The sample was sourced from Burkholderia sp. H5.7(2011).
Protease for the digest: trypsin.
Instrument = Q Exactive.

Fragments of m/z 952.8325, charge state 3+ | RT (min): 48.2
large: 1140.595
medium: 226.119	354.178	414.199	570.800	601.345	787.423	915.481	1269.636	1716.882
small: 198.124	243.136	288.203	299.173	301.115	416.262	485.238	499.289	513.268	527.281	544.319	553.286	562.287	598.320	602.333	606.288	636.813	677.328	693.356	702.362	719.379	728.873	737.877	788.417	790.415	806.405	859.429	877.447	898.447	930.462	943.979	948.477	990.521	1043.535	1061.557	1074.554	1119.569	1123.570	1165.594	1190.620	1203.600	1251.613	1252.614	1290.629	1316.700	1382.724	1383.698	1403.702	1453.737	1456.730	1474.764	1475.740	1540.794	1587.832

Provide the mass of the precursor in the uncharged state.
The neutral mass is 2855.476 Da, from (m/z − 1.00728) × 3.

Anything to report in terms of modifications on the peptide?
Negative.

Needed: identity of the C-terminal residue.
It is arginine (R).

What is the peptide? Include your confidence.
* IANDIAPEHLEISALEPQQWGQQIR (0.99)

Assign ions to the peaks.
[(198.124, "internal-PQ-CO"), (226.119, "internal-PQ"), (243.136, "internal-LE"), (288.203, "y2"), (299.173, "b3"), (301.115, "internal-AND"), (354.178, "internal-PQQ"), (414.199, "b4"), (416.262, "y3"), (499.289, "a5"), (527.281, "b5"), (544.319, "y4"), (562.287, "y9-NH3++"), (570.800, "y9++"), (598.320, "b6"), (601.345, "y5"), (606.288, "internal-PEHLE"), (693.356, "b13-H2O++"), (702.362, "b13++"), (728.873, "b14-H2O++"), (737.877, "b14++"), (787.423, "y6"), (806.405, "b8-H2O"), (898.447, "y7-NH3"), (915.481, "y7"), (1043.535, "y8"), (1074.554, "b10"), (1119.569, "b20-H2O++"), (1123.570, "y9-NH3"), (1140.595, "y9"), (1165.594, "y20++"), (1203.600, "b11"), (1251.613, "y10-H2O"), (1252.614, "y10-NH3"), (1269.636, "y10"), (1316.700, "b12"), (1382.724, "y11"), (1403.702, "b13"), (1453.737, "y12"), (1456.730, "b14-H2O"), (1474.764, "b14"), (1540.794, "y13"), (1587.832, "b15"), (1716.882, "b16")]

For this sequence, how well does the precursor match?
Calculated m/z 952.8261 implies an error of +6.7 ppm.

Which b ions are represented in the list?
b3, b4, b5, b6, b10, b11, b12, b13, b14, b15 and b16.